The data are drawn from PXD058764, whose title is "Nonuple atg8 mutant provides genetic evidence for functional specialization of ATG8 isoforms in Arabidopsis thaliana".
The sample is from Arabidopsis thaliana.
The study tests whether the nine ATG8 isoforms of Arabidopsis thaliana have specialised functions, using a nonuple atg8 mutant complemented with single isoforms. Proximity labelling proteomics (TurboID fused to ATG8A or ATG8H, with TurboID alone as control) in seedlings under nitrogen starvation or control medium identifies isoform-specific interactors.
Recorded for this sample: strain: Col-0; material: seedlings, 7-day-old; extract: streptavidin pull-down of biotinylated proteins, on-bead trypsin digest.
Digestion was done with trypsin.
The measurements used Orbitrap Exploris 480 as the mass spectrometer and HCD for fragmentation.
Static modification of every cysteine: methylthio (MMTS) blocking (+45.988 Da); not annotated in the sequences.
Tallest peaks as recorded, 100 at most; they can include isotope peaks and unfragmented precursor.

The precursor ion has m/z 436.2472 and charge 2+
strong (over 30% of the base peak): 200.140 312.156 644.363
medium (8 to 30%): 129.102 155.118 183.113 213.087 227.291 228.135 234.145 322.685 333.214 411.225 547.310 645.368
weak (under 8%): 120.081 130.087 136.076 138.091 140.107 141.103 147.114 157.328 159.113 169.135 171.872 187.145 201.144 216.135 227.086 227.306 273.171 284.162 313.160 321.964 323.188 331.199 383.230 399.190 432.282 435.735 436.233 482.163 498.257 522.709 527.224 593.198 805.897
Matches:
1. NIPDVVSK: 99%
Modifications: none; Monoisotopic mass: 870.4811 Da; Mass error: -1.4 ppm; Share of listed intensity explained: 75%; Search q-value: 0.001; Measured neutral mass: 870.480 Da; Stretches of unproven order: N1-I2
Annotated peaks: 129.10 = y1-H2O, 130.09 = y1-NH3, 147.11 = y1, 200.14 = a2, 201.14 = a2 isotope, 213.09 = int. PD, 216.14 = y2-H2O, 228.14 = b2, 234.15 = y2, 312.16 = int. PDV, 313.16 = int. PDV isotope, 322.69 = y6 2+, 323.19 = y6 2+ isotope, 333.21 = y3, 411.23 = int. PDVV, 432.28 = y4, 498.26 = int. PDVVS, 547.31 = y5, 644.36 = y6, 645.37 = y6 isotope